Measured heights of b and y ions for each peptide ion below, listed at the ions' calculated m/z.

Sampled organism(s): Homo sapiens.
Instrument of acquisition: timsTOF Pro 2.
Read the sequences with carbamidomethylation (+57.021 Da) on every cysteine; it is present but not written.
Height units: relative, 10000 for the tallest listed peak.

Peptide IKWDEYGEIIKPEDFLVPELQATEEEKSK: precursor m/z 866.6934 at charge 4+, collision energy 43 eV
peak 511.235 3879 (b8²⁺)
peak 525.259 8433 (y9²⁺)
peak 543.293 5298 (b4)
peak 620.325 8135 (y5)
peak 694.849 10000 (y12²⁺)
peak 736.893 7910 (b12²⁺)
peak 744.383 4180 (y13²⁺)
peak 749.368 5225 (y6)
peak 858.928 4924 (b14²⁺)
peak 874.459 6641 (y15²⁺)
peak 921.452 2837 (y8)
peak 932.462 5894 (b15²⁺)
peak 989.004 4329 (b16²⁺)
peak 1038.538 5596 (b17²⁺)
peak 1049.511 6045 (y9)
peak 1134.547 6118 (b9)
peak 1162.595 1642 (y10)
peak 1247.631 3955 (b10)
peak 1388.690 1940 (y12)

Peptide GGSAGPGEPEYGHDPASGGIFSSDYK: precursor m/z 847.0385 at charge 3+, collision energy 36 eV
peak 273.119 3057 (b4)
peak 330.141 6724 (b5)
peak 484.215 5835 (b7)
peak 512.235 2888 (y4)
peak 599.267 2556 (y5)
peak 613.258 6724 (b8)
peak 614.796 6113 (y12²⁺)
peak 656.265 7500 (b14²⁺)
peak 740.310 4333 (b16²⁺)
peak 740.839 4722 (y14²⁺)
peak 746.336 3999 (y6)
peak 769.350 5557 (y15²⁺)
peak 783.826 6499 (b17²⁺)
peak 839.353 2666 (b10)
peak 850.881 1611 (y16²⁺)
peak 916.441 2056 (y8)
peak 963.929 6665 (y18²⁺)
peak 970.924 3833 (b21²⁺)
peak 973.463 3000 (y9)
peak 1002.416 3945 (b11)
peak 1056.961 3667 (y20²⁺)
peak 1057.956 4722 (b23²⁺)
peak 1060.495 2722 (y10)
peak 1105.487 10000 (y21²⁺)
peak 1115.470 1945 (b24²⁺)
peak 1131.532 1055 (y11)
peak 1133.998 7500 (y22²⁺)
peak 1169.517 3110 (y23²⁺)
peak 1197.001 3723 (b25²⁺)
peak 1228.584 2333 (y12)
peak 1311.524 2556 (b14)
peak 1343.611 2000 (y13)

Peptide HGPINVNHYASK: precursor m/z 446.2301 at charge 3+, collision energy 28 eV
peak 234.145 6851 (y2)
peak 305.182 3635 (y3)
peak 360.177 10000 (y6²⁺)
peak 405.224 4363 (b4)
peak 435.222 7031 (b8²⁺)
peak 468.245 8848 (y4)
peak 516.754 5210 (b9²⁺)
peak 519.267 4607 (b5)
peak 552.273 5210 (b10²⁺)
peak 571.801 4304 (y10²⁺)
peak 605.304 3757 (y5)
peak 618.336 4727 (b6)
peak 719.347 5151 (y6)
peak 732.379 6665 (b7)
peak 818.416 667 (y7)
peak 869.438 5576 (b8)
peak 932.458 3577 (y8)
peak 1045.542 1333 (y9)

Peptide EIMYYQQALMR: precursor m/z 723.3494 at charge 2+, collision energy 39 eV
peak 243.134 7861 (b2)
peak 374.174 5469 (b3)
peak 490.281 1880 (y4)
peak 618.339 5127 (y5)
peak 746.398 6836 (y6)
peak 909.461 10000 (y7)
peak 1072.524 4102 (y8)
peak 1203.565 5469 (y9)

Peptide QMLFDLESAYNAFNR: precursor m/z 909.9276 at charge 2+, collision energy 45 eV
peak 260.106 1803 (b2)
peak 373.190 5654 (b3)
peak 436.230 4590 (y3)
peak 520.259 3936 (b4)
peak 621.310 4590 (y5)
peak 635.286 1803 (b5)
peak 748.370 6641 (b6)
peak 784.374 6802 (y6)
peak 855.411 3606 (y7)
peak 877.412 3689 (b7)
peak 942.443 5410 (y8)
peak 964.444 5410 (b8)
peak 1035.482 4343 (b9)
peak 1071.485 4263 (y9)
peak 1184.569 2705 (y10)
peak 1299.596 10000 (y11)
peak 1383.625 3936 (b12)
peak 1446.665 5410 (y12)
peak 1559.749 3032 (y13)

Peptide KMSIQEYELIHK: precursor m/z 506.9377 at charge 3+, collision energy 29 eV
peak 260.143 3333 (b2)
peak 284.172 10000 (y2)
peak 347.175 5581 (b3)
peak 397.256 6748 (y3)
peak 401.727 5581 (y6²⁺)
peak 460.259 6499 (b4)
peak 510.340 8667 (y4)
peak 530.277 7915 (y8²⁺)
peak 588.317 7417 (b5)
peak 618.321 4666 (b10²⁺)
peak 630.335 6499 (y10²⁺)
peak 639.382 8667 (y5)
peak 686.850 6250 (b11²⁺)
peak 717.360 833 (b6)
peak 802.446 5581 (y6)
peak 880.423 7417 (b7)
peak 931.488 5166 (y7)
peak 1009.466 3083 (b8)
peak 1059.547 6333 (y8)
peak 1259.663 1666 (y10)

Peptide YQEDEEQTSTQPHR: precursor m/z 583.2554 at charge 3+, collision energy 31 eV
peak 409.231 7974 (y3)
peak 421.172 8516 (b3)
peak 536.199 2974 (b4)
peak 638.337 8647 (y5)
peak 665.241 8110 (b5)
peak 725.369 6758 (y6)
peak 728.819 10000 (y12²⁺)
peak 826.417 10000 (y7)
peak 922.342 6890 (b7)

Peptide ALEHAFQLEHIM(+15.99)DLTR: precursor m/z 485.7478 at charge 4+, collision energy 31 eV
peak 389.251 4255 (y3)
peak 451.230 8726 (b4)
peak 451.232 10000 (y7²⁺)
peak 504.278 3777 (y4)
peak 522.267 2607 (b5)
peak 636.324 3191 (y10²⁺)
peak 651.313 3777 (y5)
peak 669.336 5317 (b6)
peak 709.858 4841 (y11²⁺)
peak 745.377 3352 (y12²⁺)
peak 764.397 2128 (y6)
peak 901.456 2659 (y7)
peak 910.478 3137 (b8)

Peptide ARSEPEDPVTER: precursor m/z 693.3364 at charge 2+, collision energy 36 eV
peak 601.330 10000 (y5)
peak 716.357 1923 (y6)
peak 785.342 9424 (b7)
peak 882.395 2115 (b8)
peak 942.453 7979 (y8)
peak 1158.527 6538 (y10)

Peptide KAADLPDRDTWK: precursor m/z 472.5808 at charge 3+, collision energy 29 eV
peak 271.176 7114 (b3)
peak 333.192 4358 (y2)
peak 386.203 2949 (b4)
peak 573.283 4937 (y9²⁺)
peak 608.801 10000 (y10²⁺)
peak 635.315 3975 (b11²⁺)
peak 644.320 4487 (y11²⁺)
peak 705.368 2886 (y5)
peak 820.395 4807 (y6)
peak 917.448 3655 (y7)
peak 1030.532 2886 (y8)
peak 1145.559 4937 (y9)

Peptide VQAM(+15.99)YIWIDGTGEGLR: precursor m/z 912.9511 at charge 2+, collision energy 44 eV
peak 345.224 4893 (y3)
peak 446.207 3723 (b4)
peak 609.270 6914 (b5)
peak 632.336 7339 (y6)
peak 689.358 8193 (y7)
peak 722.354 7764 (b6)
peak 804.385 5000 (y8)
peak 908.433 5747 (b7)
peak 917.469 7871 (y9)
peak 1103.548 9043 (y10)
peak 1193.566 3191 (b10)
peak 1216.632 10000 (y11)
peak 1379.695 3298 (y12)